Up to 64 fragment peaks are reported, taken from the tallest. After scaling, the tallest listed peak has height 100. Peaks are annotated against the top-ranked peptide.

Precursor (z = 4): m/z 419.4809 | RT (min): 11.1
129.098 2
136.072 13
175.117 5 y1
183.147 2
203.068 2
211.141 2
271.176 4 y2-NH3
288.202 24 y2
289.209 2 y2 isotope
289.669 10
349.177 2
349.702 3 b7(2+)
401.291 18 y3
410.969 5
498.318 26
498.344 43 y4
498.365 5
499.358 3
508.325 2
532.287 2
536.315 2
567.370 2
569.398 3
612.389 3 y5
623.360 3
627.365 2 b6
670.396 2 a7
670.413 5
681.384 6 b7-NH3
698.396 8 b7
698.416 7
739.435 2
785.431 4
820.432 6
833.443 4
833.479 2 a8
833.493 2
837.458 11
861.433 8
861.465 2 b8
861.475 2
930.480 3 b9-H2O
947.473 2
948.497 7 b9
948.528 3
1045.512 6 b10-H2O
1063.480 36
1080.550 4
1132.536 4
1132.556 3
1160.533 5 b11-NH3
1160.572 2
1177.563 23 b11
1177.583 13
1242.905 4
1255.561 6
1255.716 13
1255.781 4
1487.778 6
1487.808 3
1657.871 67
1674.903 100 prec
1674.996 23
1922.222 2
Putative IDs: {"KRGVEGAYSDNPIIR": 0.99}
Mods: none
Chemical formula: C72H119N23O23
Monoisotopic mass: 1673.8849 Da
Precursor error: +5.7 ppm
Explained intensity: 45%
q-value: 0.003
From protein: N-acetylglucosamine-1-phosphotransferase subunits alpha/beta (GNPTAB, Q3T906)
Residues the ladder does not order: K1-G6

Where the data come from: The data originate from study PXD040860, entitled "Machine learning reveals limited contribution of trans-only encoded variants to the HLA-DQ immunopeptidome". Sample organism: Homo sapiens. Conditions of this sample: run type: fraction series; strain: IHW09061; material: HLA-homozygous B lymphoblastoid cells; medium: RPMI with 15% fetal bovine serum and sodium pyruvate; extract: HLA-DQ-bound peptides (SPVL3 antibody affinity eluate); fraction: RP-HPLC fraction 18. No protease digestion was performed before the peptides were measured. Measurements were performed with TripleTOF 5600 as the instrument.